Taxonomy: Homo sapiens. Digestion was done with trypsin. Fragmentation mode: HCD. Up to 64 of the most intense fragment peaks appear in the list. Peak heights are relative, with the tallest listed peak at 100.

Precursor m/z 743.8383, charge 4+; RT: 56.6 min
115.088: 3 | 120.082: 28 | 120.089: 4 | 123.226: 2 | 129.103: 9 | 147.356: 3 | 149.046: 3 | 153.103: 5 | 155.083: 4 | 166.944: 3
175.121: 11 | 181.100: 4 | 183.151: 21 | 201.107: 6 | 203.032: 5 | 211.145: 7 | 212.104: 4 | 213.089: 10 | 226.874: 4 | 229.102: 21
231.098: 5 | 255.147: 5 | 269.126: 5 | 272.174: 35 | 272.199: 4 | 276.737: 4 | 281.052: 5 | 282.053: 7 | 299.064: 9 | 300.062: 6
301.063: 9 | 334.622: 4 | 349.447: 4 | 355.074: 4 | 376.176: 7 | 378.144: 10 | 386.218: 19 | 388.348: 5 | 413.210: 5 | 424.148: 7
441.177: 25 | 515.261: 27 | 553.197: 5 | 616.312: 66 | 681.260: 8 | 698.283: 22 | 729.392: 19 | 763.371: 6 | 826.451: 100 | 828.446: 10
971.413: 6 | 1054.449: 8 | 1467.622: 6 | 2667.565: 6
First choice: AC(cam)KPDLSAETPMFPGN(deam)GDEQPLTENPR - moderate; AC(cam)KPDLSAETPMFPGNGDEQPLTENPR isolated at M+1 - very weak; AC(cam)KPDLSAETPMFPGNGDEQ(deam)PLTENPR - very weak
Protein match: Pro-opiomelanocortin (POMC, P01189)
Measured neutral mass: 2971.324 Da
Annotated peaks (best match): {"imm(F)": 120.082, "internal PG": 155.083, "y1": 175.121, "internal PL-28": 183.151, "internal PM-28": 201.107, "internal PL": 211.145, "internal NP": 212.104, "internal PD": 213.089, "internal PM": 229.102, "internal ET": 231.098, "y2-17": 255.147, "y2": 272.174, "y3": 386.218, "internal PDLS": 413.210, "y4": 515.261, "y5": 616.312, "y6": 729.392, "y7": 826.451}